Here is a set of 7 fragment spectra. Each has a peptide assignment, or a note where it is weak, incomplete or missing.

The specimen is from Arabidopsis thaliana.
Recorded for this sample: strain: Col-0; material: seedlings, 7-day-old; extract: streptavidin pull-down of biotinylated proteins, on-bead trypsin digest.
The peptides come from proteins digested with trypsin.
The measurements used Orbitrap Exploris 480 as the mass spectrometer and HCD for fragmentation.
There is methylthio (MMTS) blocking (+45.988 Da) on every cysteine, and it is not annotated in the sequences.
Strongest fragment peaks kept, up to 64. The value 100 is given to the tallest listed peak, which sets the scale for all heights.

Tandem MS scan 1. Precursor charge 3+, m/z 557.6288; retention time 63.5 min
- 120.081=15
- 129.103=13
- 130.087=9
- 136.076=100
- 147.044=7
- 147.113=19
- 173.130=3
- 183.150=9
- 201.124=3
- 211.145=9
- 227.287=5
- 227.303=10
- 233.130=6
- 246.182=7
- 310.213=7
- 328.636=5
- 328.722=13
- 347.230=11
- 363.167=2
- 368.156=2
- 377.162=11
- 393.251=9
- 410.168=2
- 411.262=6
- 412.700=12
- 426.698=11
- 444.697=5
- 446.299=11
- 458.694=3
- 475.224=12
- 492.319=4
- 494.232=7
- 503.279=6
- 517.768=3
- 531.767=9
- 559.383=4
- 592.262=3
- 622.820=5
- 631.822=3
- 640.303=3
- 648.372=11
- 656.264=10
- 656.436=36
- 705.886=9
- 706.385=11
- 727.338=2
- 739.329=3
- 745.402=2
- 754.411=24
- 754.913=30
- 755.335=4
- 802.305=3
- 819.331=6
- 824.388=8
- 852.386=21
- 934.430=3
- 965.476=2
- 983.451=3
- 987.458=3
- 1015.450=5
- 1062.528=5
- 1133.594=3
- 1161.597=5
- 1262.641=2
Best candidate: YPDDRDGPVPIVTVK (confident, 99%)
Precursor error: -1.8 ppm
Share of listed intensity explained: 66%
Cleavages seen: 11 of 14
Precursor neutral mass: 1669.865 Da
Fragment annotation:
136.08  imm Y
656.44  y6
754.91  y14++ isotope
754.41  y14++
147.11  y1
328.72  y6++
129.10  y1-H2O
347.23  y3
706.39  y13++ isotope
446.30  y4
648.37  y12++
656.26  internal PDDRDG
705.89  y13++
130.09  y1-NH3
183.15  internal PI-CO
211.15  internal PI
310.21  internal VPI
246.18  y2
411.26  internal PIVT
819.33  b7
503.28  y14+++
233.13  a2
1015.45  b9
559.38  y5
987.46  a9
802.31  b7-NH3
458.69  b8++
201.12  internal VT
173.13  internal VT-CO
410.17  b7++
745.40  y14-H2O++

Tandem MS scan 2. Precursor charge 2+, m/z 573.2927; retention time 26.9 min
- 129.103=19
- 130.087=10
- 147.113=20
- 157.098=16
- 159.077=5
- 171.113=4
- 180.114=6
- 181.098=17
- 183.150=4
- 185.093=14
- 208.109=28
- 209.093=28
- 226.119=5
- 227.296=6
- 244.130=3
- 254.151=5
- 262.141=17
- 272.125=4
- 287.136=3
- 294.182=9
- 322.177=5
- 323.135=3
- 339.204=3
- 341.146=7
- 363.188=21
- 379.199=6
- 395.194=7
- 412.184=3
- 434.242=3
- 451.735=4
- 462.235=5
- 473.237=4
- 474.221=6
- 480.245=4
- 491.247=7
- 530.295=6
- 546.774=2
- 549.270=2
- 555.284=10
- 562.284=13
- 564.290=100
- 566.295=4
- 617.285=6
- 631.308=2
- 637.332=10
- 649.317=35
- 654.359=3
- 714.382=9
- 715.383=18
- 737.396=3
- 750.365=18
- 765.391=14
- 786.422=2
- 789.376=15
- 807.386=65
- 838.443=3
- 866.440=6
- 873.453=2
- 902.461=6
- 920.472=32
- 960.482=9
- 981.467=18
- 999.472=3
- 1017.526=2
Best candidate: QPIGTSAQTDK (confident, 99%)
Precursor error: -1.4 ppm
Share of listed intensity explained: 76%
Cleavages seen: 10 of 10
Organism: Arabidopsis thaliana
Precursor neutral mass: 1144.571 Da
Fragment annotation:
564.29  p-H2O++
807.39  y8
649.32  y6
920.47  y9
209.09  b2-NH3
208.11  b2-H2O
363.19  y3
147.11  y1
129.10  y1-H2O
750.37  y7
981.47  b10-H2O
262.14  y2
789.38  y8-H2O
765.39  b8-H2O
562.28  y5
637.33  b7-H2O
130.09  y1-NH3
491.25  y4
395.19  y8-H2O++
902.46  y9-H2O
866.44  b9-H2O
379.20  b4-NH3
474.22  y4-NH3
226.12  b2
322.18  b3-NH3
159.08  internal GT
473.24  y4-H2O
451.74  y9-H2O++
566.30  b6-H2O
480.25  b5-NH3
171.11  internal IG
999.47  b10
244.13  y2-H2O
339.20  b3
287.14  internal SAQ
631.31  y6-H2O
1017.53  y10

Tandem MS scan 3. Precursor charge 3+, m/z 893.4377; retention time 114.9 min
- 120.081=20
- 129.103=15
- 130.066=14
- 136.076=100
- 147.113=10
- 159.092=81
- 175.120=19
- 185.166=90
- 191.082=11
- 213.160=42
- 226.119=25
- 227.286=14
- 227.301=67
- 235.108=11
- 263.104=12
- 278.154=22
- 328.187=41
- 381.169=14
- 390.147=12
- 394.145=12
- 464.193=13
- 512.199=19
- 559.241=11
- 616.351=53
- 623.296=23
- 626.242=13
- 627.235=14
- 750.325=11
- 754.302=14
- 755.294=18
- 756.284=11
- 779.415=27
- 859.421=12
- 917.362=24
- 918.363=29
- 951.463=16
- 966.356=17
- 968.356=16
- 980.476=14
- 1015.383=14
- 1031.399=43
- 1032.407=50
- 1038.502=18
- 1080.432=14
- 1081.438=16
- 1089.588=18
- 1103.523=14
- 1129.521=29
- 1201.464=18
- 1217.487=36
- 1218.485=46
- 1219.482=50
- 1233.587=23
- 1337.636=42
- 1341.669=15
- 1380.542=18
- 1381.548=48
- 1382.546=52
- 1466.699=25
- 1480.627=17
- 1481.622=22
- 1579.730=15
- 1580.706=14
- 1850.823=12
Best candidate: VLDFMLGWHLEPTTSGDYPQIMK (confident, 99%)
Precursor error: -0.3 ppm
Share of listed intensity explained: 42%
Cleavages seen: 11 of 22
Precursor neutral mass: 2677.291 Da
Fragment annotation:
136.08  imm Y
185.17  a2
159.09  imm W
616.35  y5
213.16  b2
1337.64  y12
328.19  b3
779.42  y6
1466.70  y13
1233.59  y21++
278.15  y2
120.08  imm F
1038.50  y9
951.46  y8
1341.67  b11
129.10  y1-H2O
980.48  y17++
381.17  internal GWH
394.15  internal DFM
559.24  internal PTTSGD
147.11  y1

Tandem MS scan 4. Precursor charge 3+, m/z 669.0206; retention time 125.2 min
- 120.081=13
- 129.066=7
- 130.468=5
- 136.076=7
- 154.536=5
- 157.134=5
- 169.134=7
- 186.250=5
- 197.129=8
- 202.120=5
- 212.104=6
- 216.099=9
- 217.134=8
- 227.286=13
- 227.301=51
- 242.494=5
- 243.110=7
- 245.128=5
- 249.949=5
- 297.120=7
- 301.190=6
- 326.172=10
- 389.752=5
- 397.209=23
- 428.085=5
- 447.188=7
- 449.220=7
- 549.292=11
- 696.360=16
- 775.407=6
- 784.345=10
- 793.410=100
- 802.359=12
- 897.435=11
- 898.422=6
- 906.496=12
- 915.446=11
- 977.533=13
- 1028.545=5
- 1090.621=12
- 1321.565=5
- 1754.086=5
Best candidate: TNDLEQTLLALPFSDSLK (fairly confident, 90%)
Precursor error: -0.8 ppm
Share of listed intensity explained: 60%
Cleavages seen: 8 of 17
Precursor neutral mass: 2004.040 Da
Fragment annotation:
793.41  y7
397.21  y7++
696.36  y6
977.53  y9
120.08  imm F
1090.62  y10
906.50  y8
802.36  b7
897.44  b8-H2O
549.29  y5
915.45  b8
784.35  b7-H2O
216.10  b2
217.13  internal PF-CO
447.19  internal PFSD
898.42  b8-NH3
775.41  y7-H2O
245.13  internal PF

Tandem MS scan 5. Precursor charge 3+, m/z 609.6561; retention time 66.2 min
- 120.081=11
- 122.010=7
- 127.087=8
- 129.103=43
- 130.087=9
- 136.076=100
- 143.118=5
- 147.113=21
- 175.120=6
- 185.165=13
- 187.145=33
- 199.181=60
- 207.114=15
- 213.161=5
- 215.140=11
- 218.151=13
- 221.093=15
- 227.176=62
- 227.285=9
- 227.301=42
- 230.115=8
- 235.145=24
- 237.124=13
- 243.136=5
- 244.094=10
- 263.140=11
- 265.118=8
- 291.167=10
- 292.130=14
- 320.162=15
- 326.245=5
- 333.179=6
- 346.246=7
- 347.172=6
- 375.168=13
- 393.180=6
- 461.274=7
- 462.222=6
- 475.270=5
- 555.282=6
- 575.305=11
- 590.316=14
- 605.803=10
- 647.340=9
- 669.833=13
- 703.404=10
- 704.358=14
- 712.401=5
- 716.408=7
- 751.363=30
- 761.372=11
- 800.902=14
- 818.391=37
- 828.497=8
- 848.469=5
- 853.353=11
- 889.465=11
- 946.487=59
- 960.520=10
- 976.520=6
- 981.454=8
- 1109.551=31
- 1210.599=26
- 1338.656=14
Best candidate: unknown
Precursor neutral mass: 1825.946 Da

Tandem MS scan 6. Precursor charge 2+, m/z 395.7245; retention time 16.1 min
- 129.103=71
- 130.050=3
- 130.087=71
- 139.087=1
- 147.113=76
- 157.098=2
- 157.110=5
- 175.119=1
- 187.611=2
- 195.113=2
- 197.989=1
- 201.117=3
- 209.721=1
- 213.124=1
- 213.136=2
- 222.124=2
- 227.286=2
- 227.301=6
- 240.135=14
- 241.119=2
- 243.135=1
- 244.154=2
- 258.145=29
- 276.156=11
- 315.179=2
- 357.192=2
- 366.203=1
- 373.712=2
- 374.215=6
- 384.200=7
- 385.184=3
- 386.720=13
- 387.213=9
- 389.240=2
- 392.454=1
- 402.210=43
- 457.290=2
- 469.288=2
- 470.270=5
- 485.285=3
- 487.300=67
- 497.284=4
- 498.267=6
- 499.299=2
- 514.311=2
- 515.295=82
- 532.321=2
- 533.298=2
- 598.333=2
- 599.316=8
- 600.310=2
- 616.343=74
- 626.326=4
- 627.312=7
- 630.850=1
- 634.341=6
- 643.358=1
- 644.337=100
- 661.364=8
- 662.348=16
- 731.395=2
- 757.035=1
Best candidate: RTGSLEK (confident, 99%)
Precursor error: -0.0 ppm
Share of listed intensity explained: 86%
Cleavages seen: 6 of 6
Organism: Arabidopsis thaliana
Precursor neutral mass: 789.434 Da
Fragment annotation:
644.34  b6
515.30  b5
147.11  y1
616.34  a6
129.10  y1-H2O
130.09  y1-NH3
487.30  a5
402.21  b4
258.15  y2-H2O
386.72  p-H2O++
276.16  y2
387.21  p-NH3++
627.31  b6-NH3
384.20  b4-H2O
634.34  y6
374.22  a4
498.27  b5-NH3
497.28  b5-H2O
626.33  b6-H2O
385.18  b4-NH3
533.30  y5
389.24  y3
315.18  b3
243.14  internal LE

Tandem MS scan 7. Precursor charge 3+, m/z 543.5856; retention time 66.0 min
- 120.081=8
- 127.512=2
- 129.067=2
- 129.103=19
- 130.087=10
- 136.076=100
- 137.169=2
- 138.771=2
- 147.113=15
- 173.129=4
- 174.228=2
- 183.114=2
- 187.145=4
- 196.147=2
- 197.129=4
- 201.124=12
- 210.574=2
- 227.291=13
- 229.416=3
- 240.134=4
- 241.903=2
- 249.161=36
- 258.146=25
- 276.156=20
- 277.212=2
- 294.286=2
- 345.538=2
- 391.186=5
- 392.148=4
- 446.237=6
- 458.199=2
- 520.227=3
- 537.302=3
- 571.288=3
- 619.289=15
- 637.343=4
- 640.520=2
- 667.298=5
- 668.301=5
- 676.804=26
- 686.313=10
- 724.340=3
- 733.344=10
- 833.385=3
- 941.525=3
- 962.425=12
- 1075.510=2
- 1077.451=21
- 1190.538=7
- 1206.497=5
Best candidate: YLDGERLDFEDEK (confident, 99%)
Precursor error: -1.0 ppm
Share of listed intensity explained: 67%
Cleavages seen: 8 of 12
Precursor neutral mass: 1627.735 Da
Fragment annotation:
136.08  imm Y
249.16  a2
676.80  y11++
258.15  y2-H2O
276.16  y2
129.10  y1-H2O
619.29  y10++
147.11  y1
733.34  y12++
130.09  y1-NH3
120.08  imm F
668.30  b11-H2O++
667.30  y5
391.19  y3
392.15  internal DFE
520.23  y4
724.34  y12-H2O++
458.20  internal DGER